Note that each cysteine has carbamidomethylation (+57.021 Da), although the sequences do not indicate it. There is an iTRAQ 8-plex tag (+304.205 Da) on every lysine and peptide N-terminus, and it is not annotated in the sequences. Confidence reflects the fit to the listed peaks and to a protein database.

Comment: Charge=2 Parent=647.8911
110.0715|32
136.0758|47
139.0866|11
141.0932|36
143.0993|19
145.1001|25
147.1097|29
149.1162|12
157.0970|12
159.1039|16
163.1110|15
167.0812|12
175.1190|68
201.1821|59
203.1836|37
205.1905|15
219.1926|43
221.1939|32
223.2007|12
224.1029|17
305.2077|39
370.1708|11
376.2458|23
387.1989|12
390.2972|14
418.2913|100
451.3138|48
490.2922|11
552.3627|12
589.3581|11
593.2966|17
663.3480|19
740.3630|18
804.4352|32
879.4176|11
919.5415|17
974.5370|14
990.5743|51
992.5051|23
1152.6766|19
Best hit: ANVVFITAR, 90%
PTMs: only the fixed ones; Molecular formula: C52[13C]7H99N16[15N]O15; Matched intensity: 12%; Bond coverage: 4 of 8; Species: Penaeus vannamei; Order taken from the database: V4-A8
Assignments:
m/z 175.1190: y1
m/z 376.2458: b1
m/z 490.2922: b2
m/z 589.3581: b3
m/z 919.5415: y8

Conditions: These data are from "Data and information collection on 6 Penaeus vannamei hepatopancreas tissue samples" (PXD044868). Taxonomy: Penaeus vannamei. Recorded for this sample: material: hepatopancreas; treatment: white spot syndrome virus infection; time: 12 h post infection. Enzymatic digestion was performed using trypsin. Instrument: Q Exactive HF.